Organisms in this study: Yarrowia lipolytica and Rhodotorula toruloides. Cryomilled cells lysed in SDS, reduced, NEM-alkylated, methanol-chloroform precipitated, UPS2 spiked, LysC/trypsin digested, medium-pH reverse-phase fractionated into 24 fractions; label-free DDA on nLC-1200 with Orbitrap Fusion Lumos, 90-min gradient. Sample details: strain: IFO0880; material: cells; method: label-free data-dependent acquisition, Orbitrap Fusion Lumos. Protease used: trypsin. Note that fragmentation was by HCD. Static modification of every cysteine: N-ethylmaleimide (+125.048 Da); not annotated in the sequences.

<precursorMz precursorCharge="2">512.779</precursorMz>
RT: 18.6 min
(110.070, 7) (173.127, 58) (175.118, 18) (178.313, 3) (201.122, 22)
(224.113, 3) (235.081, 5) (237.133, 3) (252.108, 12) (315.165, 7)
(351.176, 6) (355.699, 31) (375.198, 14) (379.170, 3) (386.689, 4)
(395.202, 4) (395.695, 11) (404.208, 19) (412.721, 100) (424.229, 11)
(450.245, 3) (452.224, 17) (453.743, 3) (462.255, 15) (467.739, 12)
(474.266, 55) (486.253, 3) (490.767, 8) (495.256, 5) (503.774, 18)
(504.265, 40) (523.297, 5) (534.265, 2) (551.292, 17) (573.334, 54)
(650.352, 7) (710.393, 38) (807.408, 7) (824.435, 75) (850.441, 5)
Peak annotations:
175.12,y(1)
375.20,y(3)
474.27,y(4)
573.33,y(5)
710.39,y(6)
355.70,y(6)^2
824.44,y(7)
412.72,y(7)^2
462.26,y(8)^2
201.12,b(2)
315.17,b(3)
452.22,b(4)
551.29,b(5)
850.44,b(8)
807.41,y(7)-17
404.21,y(7)-17^2
453.74,y(8)-17^2
534.27,b(5)-17
173.13,a(2)
424.23,a(4)
523.30,a(5)
503.77,precursor-18^2
504.27,precursor-17^2
224.11,internal-NH-28
237.13,internal-HV
252.11,internal-NH
351.18,internal-VNH
450.25,internal-VNHV
110.07,Imm-H
Plausible peptides:
1) TVNHVVAER [firm]
Monoisotopic mass: 1023.5461 Da
Bonds covered: 7 of 8
From protein: Eukaryotic translation initiation factor 3 subunit G (TIF35, A0A061ADG0)
Species: Rhodotorula toruloides
Stretches of unproven order: A7-E8